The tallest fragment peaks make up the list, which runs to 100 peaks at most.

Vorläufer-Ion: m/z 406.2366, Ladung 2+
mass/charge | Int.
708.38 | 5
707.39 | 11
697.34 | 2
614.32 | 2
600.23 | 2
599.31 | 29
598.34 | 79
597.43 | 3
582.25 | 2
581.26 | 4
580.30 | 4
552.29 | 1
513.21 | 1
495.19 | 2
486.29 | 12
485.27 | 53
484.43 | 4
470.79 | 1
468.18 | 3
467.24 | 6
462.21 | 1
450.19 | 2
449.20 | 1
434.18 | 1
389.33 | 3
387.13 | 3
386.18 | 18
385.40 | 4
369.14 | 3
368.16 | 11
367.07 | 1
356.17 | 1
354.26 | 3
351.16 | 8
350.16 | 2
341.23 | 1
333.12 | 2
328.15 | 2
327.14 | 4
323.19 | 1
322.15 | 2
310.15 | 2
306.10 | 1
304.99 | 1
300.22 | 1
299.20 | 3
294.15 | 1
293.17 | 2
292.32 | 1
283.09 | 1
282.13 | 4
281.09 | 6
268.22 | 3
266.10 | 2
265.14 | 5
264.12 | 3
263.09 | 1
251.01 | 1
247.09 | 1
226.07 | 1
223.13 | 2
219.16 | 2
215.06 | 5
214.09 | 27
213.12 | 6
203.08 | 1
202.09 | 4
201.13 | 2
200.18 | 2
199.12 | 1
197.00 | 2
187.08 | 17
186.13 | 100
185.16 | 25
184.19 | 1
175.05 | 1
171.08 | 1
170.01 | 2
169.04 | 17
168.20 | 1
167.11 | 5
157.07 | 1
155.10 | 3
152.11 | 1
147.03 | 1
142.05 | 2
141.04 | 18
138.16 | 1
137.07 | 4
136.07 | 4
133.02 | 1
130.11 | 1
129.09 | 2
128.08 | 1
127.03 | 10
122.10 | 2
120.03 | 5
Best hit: NVIVSNR[Label:13C(6)15N(4)]
How sure: 99%
Other possibilities: none
PTMs: a heavy SILAC label on R7
Molecular formula: C27[13C]6H60N8[15N]4O11
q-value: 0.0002
Order not fixed by the main ion series: N1-V2, S5-N6
Peak labels: 167.11 (y(1)-18) | 185.16 (y(1)) | 186.13 (a(2)) | 214.09 (b(2)) | 327.14 (b(3)) | 368.16 (y(3)-18) | 386.18 (y(3)) | 387.13 (y(3) 13C) | 467.24 (y(4)-18) | 485.27 (y(4)) | 486.29 (y(4) 13C) | 580.30 (y(5)-18) | 598.34 (y(5)) | 599.31 (y(5) 13C)

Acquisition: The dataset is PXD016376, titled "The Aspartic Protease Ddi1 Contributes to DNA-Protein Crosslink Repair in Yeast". Species: Saccharomyces cerevisiae. Recorded for this sample: material: chromatin fraction. Protease used: trypsin. Run on Orbitrap Fusion, fragmented with HCD. Fragment tolerance: 0.5 m/z.